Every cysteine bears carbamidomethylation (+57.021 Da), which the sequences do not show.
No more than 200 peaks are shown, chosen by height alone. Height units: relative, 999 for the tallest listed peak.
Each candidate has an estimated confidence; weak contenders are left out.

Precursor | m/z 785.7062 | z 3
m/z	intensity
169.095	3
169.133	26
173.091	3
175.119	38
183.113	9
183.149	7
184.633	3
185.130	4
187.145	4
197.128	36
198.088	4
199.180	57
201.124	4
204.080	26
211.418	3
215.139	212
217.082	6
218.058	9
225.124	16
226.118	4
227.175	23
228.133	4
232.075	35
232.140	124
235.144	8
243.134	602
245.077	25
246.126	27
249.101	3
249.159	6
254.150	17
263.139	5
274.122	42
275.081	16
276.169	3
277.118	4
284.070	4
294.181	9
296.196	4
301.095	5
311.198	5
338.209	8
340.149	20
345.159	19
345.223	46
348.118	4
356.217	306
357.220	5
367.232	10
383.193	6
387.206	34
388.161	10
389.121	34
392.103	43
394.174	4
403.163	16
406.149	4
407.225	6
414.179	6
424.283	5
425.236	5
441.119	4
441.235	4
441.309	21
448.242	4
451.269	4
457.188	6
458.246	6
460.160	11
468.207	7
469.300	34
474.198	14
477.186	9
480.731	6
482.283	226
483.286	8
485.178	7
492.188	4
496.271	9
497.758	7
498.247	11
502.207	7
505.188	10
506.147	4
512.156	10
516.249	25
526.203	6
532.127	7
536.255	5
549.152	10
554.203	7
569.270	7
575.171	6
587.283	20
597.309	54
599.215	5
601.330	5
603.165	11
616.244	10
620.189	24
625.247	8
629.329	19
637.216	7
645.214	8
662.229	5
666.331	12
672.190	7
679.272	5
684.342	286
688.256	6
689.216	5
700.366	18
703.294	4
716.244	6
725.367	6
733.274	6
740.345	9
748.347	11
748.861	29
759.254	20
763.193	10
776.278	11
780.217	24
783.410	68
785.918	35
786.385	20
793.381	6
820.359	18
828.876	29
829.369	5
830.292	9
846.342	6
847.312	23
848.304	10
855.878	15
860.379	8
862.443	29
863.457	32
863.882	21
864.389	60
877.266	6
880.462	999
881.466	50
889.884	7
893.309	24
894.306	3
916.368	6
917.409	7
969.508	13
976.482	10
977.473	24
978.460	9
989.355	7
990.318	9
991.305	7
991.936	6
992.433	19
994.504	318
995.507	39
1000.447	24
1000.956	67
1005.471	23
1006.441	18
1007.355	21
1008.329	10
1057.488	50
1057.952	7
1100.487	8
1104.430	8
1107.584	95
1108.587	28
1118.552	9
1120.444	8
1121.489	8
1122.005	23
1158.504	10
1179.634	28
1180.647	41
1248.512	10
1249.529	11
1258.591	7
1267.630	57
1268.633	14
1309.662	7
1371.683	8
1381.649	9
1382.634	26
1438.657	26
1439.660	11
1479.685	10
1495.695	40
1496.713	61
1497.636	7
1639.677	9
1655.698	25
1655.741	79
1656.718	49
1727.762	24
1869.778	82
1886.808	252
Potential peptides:
1. IELLCACGGNCLNPVSDHIGR: 0.99
Calculated monoisotopic mass: 2354.0930 Da | Precursor error: +1.6 ppm | Matched intensity: 74% | Cleavages seen: 19 of 20 | Organism: Sordaria macrospora
Explained peaks: y8 (880.462) | b2 (243.134) | y9 (994.504) | b3 (356.217) | y6 (684.342) | y17 (1886.808) | y4 (482.283) | a2 (215.139) | y2 (232.140) | y10 (1107.584) | y17-NH3 (1869.778) | y15 (1655.741) | y7 (783.410) | int(LL-CO) (199.180) | y11 (1267.630) | y5 (597.309) | y8 isotope (881.466) | y3 (345.223) | int(CAC) (392.103) | int(LC) (274.122) | y14 (1495.695) | y9 isotope (995.507) | y1 (175.119) | int(PV) (197.128) | int(CA) (232.075) | b4 (469.300) | int(CGGN) (389.121) | int(LLC) (387.206) | y8-H2O (862.443) | y10 isotope (1108.587) | int(LC-CO) (246.126) | int(CA-CO) (204.080) | int(PV-CO) (169.133) | int(ELLC) (516.249) | y9-NH3 (977.473) | y18 2+ (1000.447) | int(LL) (227.175) | a4 (441.309) | y16 2+ (863.882) | int(LCA) (345.159) | b5 (629.329) | b6 (700.366) | b2-H2O (225.124) | int(NC) (275.081) | y11 isotope (1268.633) | y6-H2O (666.331) | y14 2+ (748.347) | b11 (1248.512) | int(LCAC) (505.188) | y9-H2O (976.482) | int(NCL) (388.161) | y12 (1381.649) | int(CG) (218.058) | y4 isotope (483.286) | b3-H2O (338.209) | y9 2+ (497.758) | int(NCLN) (502.207) | b8 (917.409) | y18-NH3 2+ (991.936) | int(LLCA) (458.246) | b3 isotope (357.220) | int(LN) (228.133)

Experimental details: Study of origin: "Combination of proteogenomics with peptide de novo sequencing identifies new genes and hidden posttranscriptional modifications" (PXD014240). Taxon: Sordaria macrospora. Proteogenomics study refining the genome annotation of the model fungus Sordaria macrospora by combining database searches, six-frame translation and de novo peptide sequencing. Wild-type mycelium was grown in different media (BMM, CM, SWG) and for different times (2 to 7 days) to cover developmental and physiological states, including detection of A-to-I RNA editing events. Conditions of this sample: strain: R19027 (wild type); genotype: wild type; genome: PRJNA391581; material: mycelium; time: 7 days; medium: BMM liquid medium; method: trypsin digestion, pH 8. Proteins were subjected to digestion with trypsin.